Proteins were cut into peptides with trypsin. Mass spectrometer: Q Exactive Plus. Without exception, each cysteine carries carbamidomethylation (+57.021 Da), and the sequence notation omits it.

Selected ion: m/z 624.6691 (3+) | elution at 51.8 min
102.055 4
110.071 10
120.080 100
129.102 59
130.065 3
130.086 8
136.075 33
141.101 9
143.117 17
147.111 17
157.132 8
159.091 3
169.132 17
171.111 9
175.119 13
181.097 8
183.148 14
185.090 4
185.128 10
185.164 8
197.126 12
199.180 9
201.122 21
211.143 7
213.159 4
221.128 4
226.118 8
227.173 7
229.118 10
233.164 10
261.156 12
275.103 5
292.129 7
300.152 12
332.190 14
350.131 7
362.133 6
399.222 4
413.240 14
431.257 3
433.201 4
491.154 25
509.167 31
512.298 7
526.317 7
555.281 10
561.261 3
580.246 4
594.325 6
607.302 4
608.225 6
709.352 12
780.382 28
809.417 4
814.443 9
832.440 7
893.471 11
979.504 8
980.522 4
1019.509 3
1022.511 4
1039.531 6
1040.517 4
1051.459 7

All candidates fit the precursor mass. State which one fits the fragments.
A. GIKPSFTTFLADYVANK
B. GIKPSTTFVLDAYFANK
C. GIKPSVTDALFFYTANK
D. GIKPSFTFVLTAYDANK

Candidate A, GIKPSFTTFLADYVANK.

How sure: 99%
Assignments:
120.08 → imm(F)
129.10 → y1-H2O
130.09 → y1-NH3
136.08 → imm(Y)
141.10 → b3-H2O^2
143.12 → a2
147.11 → y1
171.11 → b2
261.16 → y2
300.15 → int LAD
332.19 → y3
350.13 → int ADY
431.26 → y4
594.33 → y5
709.35 → y6
780.38 → y7
814.44 → b8-H2O
893.47 → y8